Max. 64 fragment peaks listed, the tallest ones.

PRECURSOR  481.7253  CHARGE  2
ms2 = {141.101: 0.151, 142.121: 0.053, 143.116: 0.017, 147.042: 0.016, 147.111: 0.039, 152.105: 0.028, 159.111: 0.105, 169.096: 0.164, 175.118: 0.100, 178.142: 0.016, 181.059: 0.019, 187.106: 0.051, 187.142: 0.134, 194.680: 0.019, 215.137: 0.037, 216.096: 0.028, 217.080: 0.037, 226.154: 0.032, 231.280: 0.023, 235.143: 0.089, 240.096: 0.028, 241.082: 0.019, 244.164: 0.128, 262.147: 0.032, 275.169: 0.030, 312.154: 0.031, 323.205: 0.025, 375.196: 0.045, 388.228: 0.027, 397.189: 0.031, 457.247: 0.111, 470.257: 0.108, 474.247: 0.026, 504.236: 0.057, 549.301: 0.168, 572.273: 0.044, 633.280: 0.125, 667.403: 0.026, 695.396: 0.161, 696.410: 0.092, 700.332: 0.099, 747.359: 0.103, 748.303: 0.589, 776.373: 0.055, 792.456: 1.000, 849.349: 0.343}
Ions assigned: y1 = 175.118, y3 = 375.196, y4 = 504.236, y5 = 633.280, y6 = 748.303, y7 = 849.349, b2 = 215.137, b3-H2O = 312.154, a2 = 187.142
Plausible peptides: {"LTDEEAER": 0.99}
Molecular formula: C38H63N11O18 | Calculated mass: 961.4353 Da | Precursor error: +0.8 ppm | Backbone bonds with an ion: 6 of 7 | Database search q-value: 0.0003 | Source protein: Nuclear migration protein nudC (NUDC, Q9Y266) | Protein positions: 107-114 | Protein's organism: Homo sapiens | Residues the ladder does not order: A6-E7

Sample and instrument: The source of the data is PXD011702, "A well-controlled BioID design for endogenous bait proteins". Organism of origin: Homo sapiens. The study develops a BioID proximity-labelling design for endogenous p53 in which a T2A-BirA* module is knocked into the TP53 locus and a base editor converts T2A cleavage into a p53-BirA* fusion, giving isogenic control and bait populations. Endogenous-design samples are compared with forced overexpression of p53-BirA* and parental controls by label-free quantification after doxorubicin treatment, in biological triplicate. Sample conditions: strain: HCT116; material: cells; treatment: doxorubicin and biotin; dose: doxorubicin 1 µM; biotin 50 µM; time: 24 h; medium: McCoy's 5A with dialyzed FBS; extract: streptavidin enrichment of biotinylated proteins. Digestion was done with trypsin. Instrument = Q Exactive. Note that fragments of known charge are reported as if singly charged.